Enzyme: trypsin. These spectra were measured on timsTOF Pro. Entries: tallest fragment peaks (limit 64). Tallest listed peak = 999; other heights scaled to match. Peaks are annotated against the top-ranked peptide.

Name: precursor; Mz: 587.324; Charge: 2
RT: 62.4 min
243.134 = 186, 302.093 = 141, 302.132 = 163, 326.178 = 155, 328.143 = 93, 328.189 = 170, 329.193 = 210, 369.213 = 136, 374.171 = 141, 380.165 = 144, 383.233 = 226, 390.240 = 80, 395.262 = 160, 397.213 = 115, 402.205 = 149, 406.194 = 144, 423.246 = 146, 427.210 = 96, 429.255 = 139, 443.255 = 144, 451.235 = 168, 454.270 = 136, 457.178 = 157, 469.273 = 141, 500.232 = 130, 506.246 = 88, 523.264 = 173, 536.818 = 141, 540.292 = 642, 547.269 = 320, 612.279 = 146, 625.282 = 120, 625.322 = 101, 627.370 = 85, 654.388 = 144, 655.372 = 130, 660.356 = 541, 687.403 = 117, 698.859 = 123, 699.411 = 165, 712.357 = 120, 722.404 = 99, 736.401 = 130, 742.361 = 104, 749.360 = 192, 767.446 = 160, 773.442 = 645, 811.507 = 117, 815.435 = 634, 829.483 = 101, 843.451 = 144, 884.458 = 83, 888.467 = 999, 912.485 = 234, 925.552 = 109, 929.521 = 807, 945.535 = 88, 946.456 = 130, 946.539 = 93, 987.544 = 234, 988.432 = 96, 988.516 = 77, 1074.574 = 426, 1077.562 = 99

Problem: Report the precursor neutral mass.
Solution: The expression (m/z − 1.00728) × 2 evaluates to 1172.633 Da.

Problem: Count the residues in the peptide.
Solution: It contains 11 residues.

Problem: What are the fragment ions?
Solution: y5 at 547.269, y6 at 660.356, y7 at 773.442, y8 at 888.467, y9 at 987.544, y10 at 1074.574, b6 at 627.370, internal SVD at 302.132, internal VDL at 328.189

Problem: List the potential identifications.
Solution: VSVDLIDDAVK
Estimated probability: 0.99
Competing matches: -

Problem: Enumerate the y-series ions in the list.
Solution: y5, y6, y7, y8, y9 and y10.

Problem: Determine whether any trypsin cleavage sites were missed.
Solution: No.

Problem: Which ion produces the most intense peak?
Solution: What appears at m/z 888.467 is y8, namely the last 8 residues (DLIDDAVK), charge 1+.